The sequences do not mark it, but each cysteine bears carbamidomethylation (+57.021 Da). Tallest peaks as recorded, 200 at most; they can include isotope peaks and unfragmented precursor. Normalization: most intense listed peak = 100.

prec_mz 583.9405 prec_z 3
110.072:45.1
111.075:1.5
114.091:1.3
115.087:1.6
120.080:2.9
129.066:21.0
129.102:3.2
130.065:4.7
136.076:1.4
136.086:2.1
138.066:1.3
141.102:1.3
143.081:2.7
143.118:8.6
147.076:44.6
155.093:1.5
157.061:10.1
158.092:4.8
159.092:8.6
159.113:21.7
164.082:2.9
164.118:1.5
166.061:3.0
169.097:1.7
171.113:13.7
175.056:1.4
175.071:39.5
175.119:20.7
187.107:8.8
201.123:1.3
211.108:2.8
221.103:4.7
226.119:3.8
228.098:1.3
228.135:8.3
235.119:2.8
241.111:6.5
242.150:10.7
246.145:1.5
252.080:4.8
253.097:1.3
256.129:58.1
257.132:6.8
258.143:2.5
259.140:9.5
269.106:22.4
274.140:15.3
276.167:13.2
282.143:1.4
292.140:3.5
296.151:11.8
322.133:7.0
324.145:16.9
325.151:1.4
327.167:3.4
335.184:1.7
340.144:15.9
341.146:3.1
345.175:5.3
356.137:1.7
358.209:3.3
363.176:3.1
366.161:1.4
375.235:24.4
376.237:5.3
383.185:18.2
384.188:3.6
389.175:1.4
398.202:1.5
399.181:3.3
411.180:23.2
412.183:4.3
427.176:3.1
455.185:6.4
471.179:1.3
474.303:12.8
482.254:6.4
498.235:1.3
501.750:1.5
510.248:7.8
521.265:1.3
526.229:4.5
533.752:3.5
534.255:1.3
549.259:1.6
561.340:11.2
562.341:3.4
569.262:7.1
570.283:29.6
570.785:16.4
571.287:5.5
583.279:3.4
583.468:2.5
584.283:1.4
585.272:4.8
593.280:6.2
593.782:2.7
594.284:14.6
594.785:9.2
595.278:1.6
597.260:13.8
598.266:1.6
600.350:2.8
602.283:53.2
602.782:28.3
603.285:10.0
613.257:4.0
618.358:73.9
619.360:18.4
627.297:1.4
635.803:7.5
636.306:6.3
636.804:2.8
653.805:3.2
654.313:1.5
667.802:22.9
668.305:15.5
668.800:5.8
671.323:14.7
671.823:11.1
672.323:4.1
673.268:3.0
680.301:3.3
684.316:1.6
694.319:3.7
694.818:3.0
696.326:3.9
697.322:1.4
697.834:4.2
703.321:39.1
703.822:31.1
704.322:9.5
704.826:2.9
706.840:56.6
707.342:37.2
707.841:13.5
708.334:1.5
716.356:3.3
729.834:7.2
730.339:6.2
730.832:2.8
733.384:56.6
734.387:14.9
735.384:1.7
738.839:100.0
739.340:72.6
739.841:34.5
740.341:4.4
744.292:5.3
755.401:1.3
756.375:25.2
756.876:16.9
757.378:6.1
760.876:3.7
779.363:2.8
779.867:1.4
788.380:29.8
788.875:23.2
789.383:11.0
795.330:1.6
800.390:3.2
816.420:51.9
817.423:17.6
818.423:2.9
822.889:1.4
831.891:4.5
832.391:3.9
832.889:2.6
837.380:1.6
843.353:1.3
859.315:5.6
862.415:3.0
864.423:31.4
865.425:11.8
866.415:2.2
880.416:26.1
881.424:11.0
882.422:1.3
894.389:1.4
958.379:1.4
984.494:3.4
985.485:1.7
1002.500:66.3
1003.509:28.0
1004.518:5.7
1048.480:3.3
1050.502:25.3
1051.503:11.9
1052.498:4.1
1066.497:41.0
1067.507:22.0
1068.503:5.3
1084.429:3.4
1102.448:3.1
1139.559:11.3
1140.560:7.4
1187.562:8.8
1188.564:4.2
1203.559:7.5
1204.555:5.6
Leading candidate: SSVAAMHWM[Oxidation]DGSVVTR (90%) / SSVAAM[Oxidation]HWMDGSVVTR (10%)
The site of the modification is ambiguous.
Mods: oxidation on M9; Calculated monoisotopic mass: 1748.7974 Da; Precursor mass error: +1.3 ppm; Matched intensity: 83%; Bonds covered: 15 of 15; Source protein: Vitamin K-dependent protein Z (PROZ, P22891); Protein positions: 344-359; Precursor neutral mass: 1748.800 Da; Order not shown by the fragments: none
Peak identities for the first candidate: {"110.07": "immonium H", "111.08": "immonium H iso1", "115.09": "AA-28 internal", "143.08": "AA internal", "143.12": "VA-28 internal", "147.08": "a(2)", "157.06": "b(2)-18", "158.09": "y(1)-17", "159.09": "immonium W", "159.11": "SV-28 internal", "169.10": "SV-18 internal", "171.11": "VA internal", "175.07": "b(2)", "175.12": "y(1)", "187.11": "SV internal", "201.12": "VT internal", "241.11": "MH-28 internal", "242.15": "VAA internal", "246.15": "a(3)", "256.13": "b(3)-18", "257.13": "b(3)-18 iso1", "258.14": "SVA internal", "259.14": "y(2)-17", "269.11": "MH internal", "274.14": "b(3)", "276.17": "y(2)", "296.15": "HW-28 internal", "324.15": "HW internal", "325.15": "HW internal iso1", "327.17": "b(4)-18", "340.14": "AMH internal", "341.15": "AMH internal iso1", "345.18": "b(4)", "358.21": "y(3)-17", "375.24": "y(3)", "376.24": "y(3) iso1", "398.20": "b(5)-18", "411.18": "AAMH internal", "412.18": "AAMH internal iso1", "455.19": "MHW internal", "471.18": "HWM[Oxidation] internal", "474.30": "y(4)", "501.75": "y(9)-64^2", "533.75": "y(9)^2", "534.26": "y(9)^2 iso1", "561.34": "y(5)", "562.34": "y(5) iso1", "570.28": "y(10)-64^2", "570.79": "y(10)-64^2 iso1", "571.29": "y(10)-64^2 iso2", "593.28": "y(10)-18^2", "593.78": "y(10)-18^2 iso1", "600.35": "y(6)-18", "602.28": "y(10)^2", "602.78": "y(10)^2 iso1", "603.29": "y(10)^2 iso2", "618.36": "y(6)", "619.36": "y(6) iso1", "635.80": "y(11)-64^2", "636.31": "y(11)-64^2 iso1", "636.80": "y(11)-64^2 iso2", "667.80": "y(11)^2", "668.31": "y(11)^2 iso1", "671.32": "y(12)-64^2", "671.82": "y(12)-64^2 iso1", "672.32": "y(12)-64^2 iso2", "684.32": "b(7)", "694.32": "y(12)-18^2", "694.82": "y(12)-18^2 iso1", "703.32": "y(12)^2", "703.82": "y(12)^2 iso1", "704.32": "y(12)^2 iso2", "704.83": "y(12)^2 iso3", "706.84": "y(13)-64^2", "707.34": "y(13)-64^2 iso1", "707.84": "y(13)-64^2 iso2", "716.36": "y(7)-17", "729.83": "y(13)-18^2", "730.34": "y(13)-18^2 iso1", "733.38": "y(7)", "734.39": "y(7) iso1", "735.38": "y(7) iso2", "738.84": "y(13)^2", "739.34": "y(13)^2 iso1", "739.84": "y(13)^2 iso2", "740.34": "y(13)^2 iso3", "756.38": "y(14)-64^2", "756.88": "y(14)-64^2 iso1", "757.38": "y(14)-64^2 iso2", "779.36": "y(14)-18^2", "779.87": "y(14)-18^2 iso1", "788.38": "y(14)^2", "788.88": "y(14)^2 iso1", "789.38": "y(14)^2 iso2", "816.42": "y(8)-64", "817.42": "y(8)-64 iso1", "818.42": "y(8)-64 iso2", "822.89": "y(15)-18^2", "831.89": "y(15)^2", "832.39": "y(15)^2 iso1", "832.89": "y(15)^2 iso2", "862.42": "y(8)-18", "880.42": "y(8)", "881.42": "y(8) iso1", "882.42": "y(8) iso2", "1002.50": "y(9)-64", "1003.51": "y(9)-64 iso1", "1004.52": "y(9)-64 iso2", "1048.48": "y(9)-18", "1066.50": "y(9)", "1067.51": "y(9) iso1", "1068.50": "y(9) iso2", "1139.56": "y(10)-64", "1140.56": "y(10)-64 iso1", "1203.56": "y(10)", "1204.56": "y(10) iso1"}

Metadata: Sample organism: Homo sapiens. Digestion was done with trypsin. Which fragmentation method? HCD.